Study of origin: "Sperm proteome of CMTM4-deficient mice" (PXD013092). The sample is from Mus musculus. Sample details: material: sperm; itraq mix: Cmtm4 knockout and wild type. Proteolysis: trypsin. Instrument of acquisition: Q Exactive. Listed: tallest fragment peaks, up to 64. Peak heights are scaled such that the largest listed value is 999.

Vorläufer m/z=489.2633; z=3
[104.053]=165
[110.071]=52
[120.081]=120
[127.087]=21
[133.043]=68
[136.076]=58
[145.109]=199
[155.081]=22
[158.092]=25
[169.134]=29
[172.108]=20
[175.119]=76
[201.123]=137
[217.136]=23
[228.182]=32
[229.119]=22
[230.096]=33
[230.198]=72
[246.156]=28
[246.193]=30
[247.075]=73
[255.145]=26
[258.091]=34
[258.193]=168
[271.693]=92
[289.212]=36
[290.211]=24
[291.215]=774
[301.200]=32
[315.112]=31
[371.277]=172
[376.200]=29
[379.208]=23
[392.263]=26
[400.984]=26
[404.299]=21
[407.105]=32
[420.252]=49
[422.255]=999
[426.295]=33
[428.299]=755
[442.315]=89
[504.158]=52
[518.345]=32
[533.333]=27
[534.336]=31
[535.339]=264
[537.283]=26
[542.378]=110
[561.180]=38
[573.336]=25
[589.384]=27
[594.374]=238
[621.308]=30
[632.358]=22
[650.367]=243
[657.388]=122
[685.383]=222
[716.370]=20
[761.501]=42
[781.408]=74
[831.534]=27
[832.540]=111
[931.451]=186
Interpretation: [iTRAQ4plex]-LLGPC[Carbamidomethyl]MDIMK[iTRAQ4plex]
Chance of being right: 99%
Formula: C58[13C]6H112N14[15N]2O16S3
Monoisotopic mass: 1464.7746 Da
Error: -4.5 ppm
Share of listed intensity explained: 74%
Bonds covered: 8 of 9
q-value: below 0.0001
Protein match: cAMP-dependent protein kinase type II-alpha regulatory subunit (Prkar2a, P12367)
Residues: 367-376
Order taken from the database: P4-C5
What each peak is: 422.255 is y2 | 291.215 is y1 | 428.299 is b3 | 535.339 is y3 | 650.367 is y4 | 685.383 is b5 | 145.109 is tag ion | 931.451 is b7 | 371.277 is b2 | 258.193 is b1 | 104.053 is immonium M | 201.123 is int. DI-28 | 657.388 is a5 | 781.408 is y5 | 247.075 is int. MD | 230.198 is a1 | 133.043 is immonium C(cam) | 504.158 is int. PC[Carbamidomethyl]MD | 258.091 is int. PC[Carbamidomethyl] | 230.096 is int. PC[Carbamidomethyl]-28 | 407.105 is int. C[Carbamidomethyl]MD | 315.112 is int. GPC[Carbamidomethyl] | 155.081 is int. GP | 632.358 is y4-18 | 229.119 is int. DI | 127.087 is int. GP-28